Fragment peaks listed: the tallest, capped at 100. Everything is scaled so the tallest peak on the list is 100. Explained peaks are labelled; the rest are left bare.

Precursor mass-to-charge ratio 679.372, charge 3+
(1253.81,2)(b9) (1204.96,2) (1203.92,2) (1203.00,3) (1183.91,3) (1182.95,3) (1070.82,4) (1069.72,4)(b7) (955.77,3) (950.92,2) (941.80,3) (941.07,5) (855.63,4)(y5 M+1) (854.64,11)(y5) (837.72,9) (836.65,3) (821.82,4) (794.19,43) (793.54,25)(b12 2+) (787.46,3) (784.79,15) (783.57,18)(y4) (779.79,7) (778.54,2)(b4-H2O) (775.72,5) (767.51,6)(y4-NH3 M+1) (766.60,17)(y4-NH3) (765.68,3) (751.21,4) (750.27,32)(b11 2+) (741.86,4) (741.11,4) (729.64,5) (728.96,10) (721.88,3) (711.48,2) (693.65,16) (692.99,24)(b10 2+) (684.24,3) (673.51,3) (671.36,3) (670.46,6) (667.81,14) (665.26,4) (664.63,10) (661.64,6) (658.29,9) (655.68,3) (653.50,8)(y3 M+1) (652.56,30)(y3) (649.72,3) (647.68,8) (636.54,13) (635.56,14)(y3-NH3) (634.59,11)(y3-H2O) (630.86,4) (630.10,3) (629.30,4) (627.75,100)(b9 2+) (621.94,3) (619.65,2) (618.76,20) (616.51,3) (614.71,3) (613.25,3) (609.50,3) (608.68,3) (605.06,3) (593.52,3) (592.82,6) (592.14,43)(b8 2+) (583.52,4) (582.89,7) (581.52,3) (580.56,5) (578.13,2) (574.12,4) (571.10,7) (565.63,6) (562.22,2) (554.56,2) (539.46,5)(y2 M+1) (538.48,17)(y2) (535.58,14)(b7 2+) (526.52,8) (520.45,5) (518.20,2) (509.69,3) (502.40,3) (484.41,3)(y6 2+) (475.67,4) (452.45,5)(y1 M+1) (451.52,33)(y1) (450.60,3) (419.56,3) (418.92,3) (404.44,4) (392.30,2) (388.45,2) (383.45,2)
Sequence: DK(+304.21)FTDSAIAMNSK(+304.21)
ID confidence: very strong, 98%
Formula: C76[13C]14H148N18[15N]4O28S | Calculated mass: 2035.0905 Da | Matched intensity: 51% | Species: Homo sapiens | Order taken from the database: D1-A7

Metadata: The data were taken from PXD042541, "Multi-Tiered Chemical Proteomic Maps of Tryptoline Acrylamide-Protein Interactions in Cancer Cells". The analysed material came from Homo sapiens. Human cancer cells treated with alkynylated stereoprobes; labelled proteins enriched and analysed by multiplexed chemoproteomic LC-MS/MS on Orbitrap Fusion/Eclipse. Experimental condition: strain: Ramos; material: cells. Cleaved with trypsin. These are CID spectra. Low-resolution MS/MS; allow 0.5 m/z on fragment masses.